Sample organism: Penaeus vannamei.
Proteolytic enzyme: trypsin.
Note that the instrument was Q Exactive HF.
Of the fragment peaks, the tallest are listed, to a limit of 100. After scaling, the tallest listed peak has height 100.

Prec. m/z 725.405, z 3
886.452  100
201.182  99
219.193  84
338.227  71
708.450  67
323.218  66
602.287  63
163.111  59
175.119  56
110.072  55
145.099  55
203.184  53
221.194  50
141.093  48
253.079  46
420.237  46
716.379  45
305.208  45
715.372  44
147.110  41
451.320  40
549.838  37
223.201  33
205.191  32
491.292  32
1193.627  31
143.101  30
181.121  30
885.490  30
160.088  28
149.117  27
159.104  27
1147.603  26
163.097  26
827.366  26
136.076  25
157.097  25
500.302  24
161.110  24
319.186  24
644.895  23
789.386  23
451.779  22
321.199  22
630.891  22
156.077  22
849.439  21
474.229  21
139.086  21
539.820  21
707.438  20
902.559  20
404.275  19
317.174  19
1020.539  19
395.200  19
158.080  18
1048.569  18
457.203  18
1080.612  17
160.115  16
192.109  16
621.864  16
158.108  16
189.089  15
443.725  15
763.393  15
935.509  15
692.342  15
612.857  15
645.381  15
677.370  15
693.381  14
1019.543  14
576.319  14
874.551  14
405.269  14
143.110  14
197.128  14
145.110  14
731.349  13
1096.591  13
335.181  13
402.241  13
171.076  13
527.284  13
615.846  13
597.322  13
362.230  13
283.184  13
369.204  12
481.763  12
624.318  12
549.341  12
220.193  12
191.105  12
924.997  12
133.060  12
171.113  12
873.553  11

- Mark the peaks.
  175.119: y1
692.342: y5
789.386: y6
395.200: y6²⁺
886.452: y7
443.725: y7²⁺
1096.591: y9
1193.627: y10
597.322: y10²⁺
420.237: b1
491.292: b3²⁺
539.820: b4²⁺
644.895: b6²⁺
136.076: imm Y

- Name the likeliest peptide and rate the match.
  (+304.21)-DEK(+304.21)PPLPPPEYQR [0.98]

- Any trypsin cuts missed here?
  Missed cleavages: none.

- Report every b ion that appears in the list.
  b1, b3, b4 and b6.